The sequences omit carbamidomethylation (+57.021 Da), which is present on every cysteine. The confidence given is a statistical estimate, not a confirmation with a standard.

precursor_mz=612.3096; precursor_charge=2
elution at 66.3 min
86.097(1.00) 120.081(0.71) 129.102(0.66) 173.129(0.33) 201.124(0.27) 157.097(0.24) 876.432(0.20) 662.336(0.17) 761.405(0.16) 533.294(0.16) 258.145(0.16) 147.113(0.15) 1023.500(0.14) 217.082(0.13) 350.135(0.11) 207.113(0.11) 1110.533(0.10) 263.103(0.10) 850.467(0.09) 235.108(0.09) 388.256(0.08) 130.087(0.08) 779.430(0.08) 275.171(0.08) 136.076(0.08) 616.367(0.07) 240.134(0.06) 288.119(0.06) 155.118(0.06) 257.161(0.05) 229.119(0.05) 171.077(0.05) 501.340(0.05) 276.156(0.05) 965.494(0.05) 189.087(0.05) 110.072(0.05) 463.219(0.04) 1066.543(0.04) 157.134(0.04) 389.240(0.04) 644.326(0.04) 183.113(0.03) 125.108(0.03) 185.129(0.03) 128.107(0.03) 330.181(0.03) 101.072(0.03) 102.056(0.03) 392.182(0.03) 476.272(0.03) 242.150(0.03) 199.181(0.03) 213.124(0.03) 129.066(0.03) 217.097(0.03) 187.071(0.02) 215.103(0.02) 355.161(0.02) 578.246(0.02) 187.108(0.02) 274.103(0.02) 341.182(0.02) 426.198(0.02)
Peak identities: immonium L/I at 86.097; immonium E at 102.056; immonium F at 120.081; y1-H2O at 129.102; y1-NH3 at 130.087; y1 at 147.113; a2 at 173.129; b2-H2O at 183.113; EG internal at 187.071; DV-CO internal at 187.108; b2 at 201.124; SF-CO internal at 207.113; DV internal at 215.103; SF-H2O internal at 217.097; VE internal at 229.119; SF internal at 235.108; y2-H2O at 258.145; FD internal at 263.103; EGS internal at 274.103; y2 at 276.156; b3-H2O at 330.181; SFD internal at 350.135; y3 at 389.240; b4 at 463.219; y4 at 476.272; y5 at 533.294; y6-H2O at 644.326; y6 at 662.336; y7 at 761.405; y8 at 876.432; y9 at 1023.500; y10 at 1110.533
Candidate: LSFDVEGSIEK, 99%
Mods: none
Theoretical neutral mass: 1222.6081 Da
Share of listed intensity explained: 75%
Backbone bonds with an ion: 10 of 10
Order taken from the database: none

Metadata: Protease for the digest: trypsin. Run on Q Exactive.